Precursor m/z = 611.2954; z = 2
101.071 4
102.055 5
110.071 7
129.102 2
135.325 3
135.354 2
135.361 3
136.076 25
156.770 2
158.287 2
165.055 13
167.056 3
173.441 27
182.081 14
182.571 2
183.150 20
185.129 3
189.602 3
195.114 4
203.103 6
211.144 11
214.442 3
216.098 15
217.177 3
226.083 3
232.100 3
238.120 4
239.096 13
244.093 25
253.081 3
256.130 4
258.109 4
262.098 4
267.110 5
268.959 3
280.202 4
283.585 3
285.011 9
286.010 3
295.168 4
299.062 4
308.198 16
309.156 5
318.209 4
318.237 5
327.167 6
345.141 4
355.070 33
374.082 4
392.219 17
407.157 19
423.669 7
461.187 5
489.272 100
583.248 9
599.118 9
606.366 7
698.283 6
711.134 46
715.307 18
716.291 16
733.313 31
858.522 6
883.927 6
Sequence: NEYPGTAPPIY
Confidence: 99%
Modified residues: none | Chemical formula: C57H80N12O18 | Monoisotopic mass: 1220.5714 Da | Precursor mass error: +4.0 ppm | Backbone bonds with an ion: 6 of 10 | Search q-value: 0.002 | Residues whose order the peaks leave open: N1-E2, P4-A7
Peak identities:
102.055,E immonium
136.076,Y immonium
182.081,y1
183.150,internal PI-CO
195.114,internal PP
211.144,internal PI
216.098,a2
226.083,b2-H2O
238.120,internal PGT-H2O
244.093,b2
256.130,internal PGT
295.168,y2
308.198,internal PPI
327.167,internal PGTA
392.219,y3
407.157,b3
489.272,y4
715.307,b7-H2O
716.291,b7-NH3
733.313,b7

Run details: The material is from Homo sapiens. Data were acquired on peptides that had not been treated with a protease. The experiment used Orbitrap Fusion as its mass spectrometer.